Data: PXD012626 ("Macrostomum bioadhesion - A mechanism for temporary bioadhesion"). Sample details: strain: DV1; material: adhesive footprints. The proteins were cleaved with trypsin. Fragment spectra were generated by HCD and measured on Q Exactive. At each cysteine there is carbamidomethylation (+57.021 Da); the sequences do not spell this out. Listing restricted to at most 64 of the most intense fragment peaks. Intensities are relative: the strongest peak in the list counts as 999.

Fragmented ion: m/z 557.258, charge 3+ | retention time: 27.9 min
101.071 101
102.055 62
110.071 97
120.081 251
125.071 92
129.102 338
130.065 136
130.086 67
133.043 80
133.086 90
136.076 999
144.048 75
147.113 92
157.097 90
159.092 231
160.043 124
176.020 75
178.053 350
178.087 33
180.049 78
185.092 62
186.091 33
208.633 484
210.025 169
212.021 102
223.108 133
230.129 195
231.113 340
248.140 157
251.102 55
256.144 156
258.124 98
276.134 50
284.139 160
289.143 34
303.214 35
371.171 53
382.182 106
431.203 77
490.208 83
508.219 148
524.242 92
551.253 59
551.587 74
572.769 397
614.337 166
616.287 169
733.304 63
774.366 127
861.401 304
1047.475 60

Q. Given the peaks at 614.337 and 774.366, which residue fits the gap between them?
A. The separation is 160.029, consistent with cysteine (C) with carbamidomethylation at residue mass 160.031.

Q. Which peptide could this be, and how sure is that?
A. QFYSPWSCSSHRK 0.99

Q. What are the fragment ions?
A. 147.11 -> y1; 303.21 -> y2; 614.34 -> y5; 774.37 -> y6; 861.40 -> y7; 431.20 -> y7²⁺; 1047.48 -> y8; 524.24 -> y8²⁺; 572.77 -> y9²⁺; 616.29 -> y10²⁺; 276.13 -> b2; 129.10 -> y1-H2O; 130.09 -> y1-NH3; 258.12 -> b2-H2O; 508.22 -> b4-H2O; 101.07 -> a1; 248.14 -> a2; 551.25 -> p-H2O³⁺; 157.10 -> internal SP-CO; 185.09 -> internal SP; 223.11 -> internal YS-CO; 251.10 -> internal YS; 256.14 -> internal PW-CO; 284.14 -> internal PW; 371.17 -> internal SPW; 110.07 -> imm H; 120.08 -> imm F; 133.04 -> imm C(cam); 136.08 -> imm Y; 159.09 -> imm W; 551.59 -> p-H2O³⁺+i